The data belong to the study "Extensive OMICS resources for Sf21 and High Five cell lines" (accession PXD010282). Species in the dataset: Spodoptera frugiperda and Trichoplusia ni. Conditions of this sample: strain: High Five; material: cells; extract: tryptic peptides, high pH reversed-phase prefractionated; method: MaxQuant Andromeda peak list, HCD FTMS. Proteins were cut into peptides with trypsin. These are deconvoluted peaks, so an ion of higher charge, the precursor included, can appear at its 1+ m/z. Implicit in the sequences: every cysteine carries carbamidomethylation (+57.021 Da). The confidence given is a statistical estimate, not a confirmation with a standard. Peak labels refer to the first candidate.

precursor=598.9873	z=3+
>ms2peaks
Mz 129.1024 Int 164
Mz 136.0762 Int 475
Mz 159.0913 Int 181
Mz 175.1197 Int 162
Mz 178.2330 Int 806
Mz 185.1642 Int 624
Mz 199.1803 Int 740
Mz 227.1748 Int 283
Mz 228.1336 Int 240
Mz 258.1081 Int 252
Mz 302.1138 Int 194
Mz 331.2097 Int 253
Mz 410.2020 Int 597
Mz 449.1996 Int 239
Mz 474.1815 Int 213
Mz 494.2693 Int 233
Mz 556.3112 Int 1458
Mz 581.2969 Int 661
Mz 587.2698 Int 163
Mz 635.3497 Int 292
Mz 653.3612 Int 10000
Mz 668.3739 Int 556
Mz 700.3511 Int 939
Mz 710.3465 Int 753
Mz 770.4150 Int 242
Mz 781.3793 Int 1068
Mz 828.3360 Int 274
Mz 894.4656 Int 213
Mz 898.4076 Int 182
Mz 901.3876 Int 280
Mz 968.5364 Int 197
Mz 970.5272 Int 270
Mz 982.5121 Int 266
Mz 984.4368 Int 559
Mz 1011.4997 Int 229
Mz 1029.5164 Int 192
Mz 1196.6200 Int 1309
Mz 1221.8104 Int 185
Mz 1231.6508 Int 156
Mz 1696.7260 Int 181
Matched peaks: y5 = 556.3112, y6 +P = 653.3612, y9 +DTI = 982.5121, b2 +LI = 227.1748, b6 = 700.3511, b9 +IDT = 1029.5164, y1-H2O = 129.1024, y6-H2O = 635.3497, b9-H2O = 1011.4997, a2 = 199.1803, internal-PPTN = 410.2020, internal-TENE = 474.1815
Suggested sequence: LITENEIDTIPPTNPK
Confidence in the match: strong, 90%
Modified residues: none
Elemental formula: C79H131N19O28
Error: -0.6 ppm
Intensity explained: 58%
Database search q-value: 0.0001
Measured neutral mass: 1793.940 Da